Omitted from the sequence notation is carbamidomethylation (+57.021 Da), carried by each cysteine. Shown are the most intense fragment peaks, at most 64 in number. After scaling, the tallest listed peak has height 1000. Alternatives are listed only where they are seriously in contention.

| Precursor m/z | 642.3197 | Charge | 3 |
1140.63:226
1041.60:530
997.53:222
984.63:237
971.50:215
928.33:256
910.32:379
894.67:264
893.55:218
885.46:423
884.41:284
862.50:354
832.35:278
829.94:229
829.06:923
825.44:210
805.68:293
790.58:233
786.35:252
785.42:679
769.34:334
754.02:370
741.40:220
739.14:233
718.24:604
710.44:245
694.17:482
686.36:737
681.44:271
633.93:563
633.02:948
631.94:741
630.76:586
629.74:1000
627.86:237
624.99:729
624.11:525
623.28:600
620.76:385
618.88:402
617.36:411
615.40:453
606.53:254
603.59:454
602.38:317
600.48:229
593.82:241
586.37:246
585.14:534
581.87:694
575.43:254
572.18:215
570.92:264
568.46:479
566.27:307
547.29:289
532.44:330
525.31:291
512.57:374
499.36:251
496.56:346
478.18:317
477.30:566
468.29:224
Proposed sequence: HMGAIDDSTLVVTSVHDK
Conf.: secure, 99%
Modified residues: none
Molecular formula: C81H133N23O29S
Monoisotopic mass: 1923.9360 Da
Precursor mass error: +0.6 ppm
Share of listed intensity explained: 25%
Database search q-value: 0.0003
From protein: Methenyltetrahydrofolate synthase domain-containing protein (KP509_27G024200, A0A8T2RH67)
Measured neutral mass: 1923.937 Da
Order not shown by the fragments: G3-T9, S14-H16, D17-K18
Matched peaks: y5 at 585.14 | y6 +T at 686.36 | y7 +V at 785.42 | y8 +V at 884.41 | y9 +L at 997.53 | y9^2 at 499.36 | y16^2 at 829.06 | y17^2 +M at 894.67 | b9 at 928.33 | b10 +L at 1041.60 | b11 +V at 1140.63 | b11^2 at 570.92 | b12^2 +V at 620.76 | b16^2 at 832.35 | y11^2 or b17^3 at 593.82 | y7+i at 786.35

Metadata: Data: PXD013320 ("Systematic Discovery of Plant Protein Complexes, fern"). Source organism: Ceratopteris richardii. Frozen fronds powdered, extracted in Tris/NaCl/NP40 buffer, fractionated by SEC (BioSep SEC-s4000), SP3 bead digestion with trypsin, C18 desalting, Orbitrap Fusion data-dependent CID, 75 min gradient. The sample: run type: fraction series; material: frond extract; extract: native extract, size exclusion chromatography. Digest: trypsin. The experiment used Orbitrap Fusion as its mass spectrometer. MS2 resolution: low (0.5 m/z tolerance).